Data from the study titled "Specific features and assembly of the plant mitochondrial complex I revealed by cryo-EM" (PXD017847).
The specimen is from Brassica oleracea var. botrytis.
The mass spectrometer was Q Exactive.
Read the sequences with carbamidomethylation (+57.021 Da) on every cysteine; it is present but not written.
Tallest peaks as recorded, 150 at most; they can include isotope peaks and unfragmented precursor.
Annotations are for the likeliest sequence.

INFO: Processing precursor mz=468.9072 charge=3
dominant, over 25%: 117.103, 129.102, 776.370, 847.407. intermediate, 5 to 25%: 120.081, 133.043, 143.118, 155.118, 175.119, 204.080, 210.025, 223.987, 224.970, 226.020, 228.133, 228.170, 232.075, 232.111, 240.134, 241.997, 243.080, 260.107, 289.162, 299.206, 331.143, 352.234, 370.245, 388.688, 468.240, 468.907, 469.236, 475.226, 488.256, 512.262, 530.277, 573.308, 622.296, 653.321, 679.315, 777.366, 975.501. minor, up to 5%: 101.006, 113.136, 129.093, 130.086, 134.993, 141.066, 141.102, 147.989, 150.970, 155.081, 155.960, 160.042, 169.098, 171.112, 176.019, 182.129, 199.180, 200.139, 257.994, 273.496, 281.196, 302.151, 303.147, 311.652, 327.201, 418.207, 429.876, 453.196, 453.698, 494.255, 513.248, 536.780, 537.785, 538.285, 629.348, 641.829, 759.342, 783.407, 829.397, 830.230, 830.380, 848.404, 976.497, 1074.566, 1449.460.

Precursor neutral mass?
1403.700 Da, calculated as (m/z − 1.00728) × 3.

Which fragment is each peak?
120.08: imm. F | 133.04: imm. C(cam) | 141.10: internal AP-CO | 143.12: internal AV-CO | 155.08: internal PG | 169.10: internal AP | 171.11: internal AV | 175.12: y1 | 200.14: internal KA | 204.08: internal CA-CO | 228.17: internal VK | 232.08: internal CA | 232.11: a2 | 260.11: b2 | 289.16: y2 | 299.21: internal AVK | 302.15: internal PGF | 303.15: a3 | 311.65: y5++ | 331.14: b3 | 370.25: internal AVKA | 388.69: y7++ | 418.21: y3 | 468.91: precursor+++ | 469.24: precursor+++ 13C | 475.23: y4 | 488.26: y9++ | 494.26: b10++ | 537.79: y10++ | 538.29: y10++ 13C | 573.31: y11++ | 622.30: y5 | 629.35: b6 | 653.32: y12++ | 679.32: y6 | 759.34: y7-NH3 | 776.37: y7 | 777.37: y7 13C | 829.40: y8-H2O | 830.38: y8-NH3 | 847.41: y8 | 848.40: y8 13C | 975.50: y9 | 976.50: y9 13C | 1074.57: y10

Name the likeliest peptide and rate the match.
  VCAVKAPGFGENR | 0.99

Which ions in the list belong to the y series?
y1, y2, y3, y4, y5, y6, y7, y8, y9, y10, y11 and y12.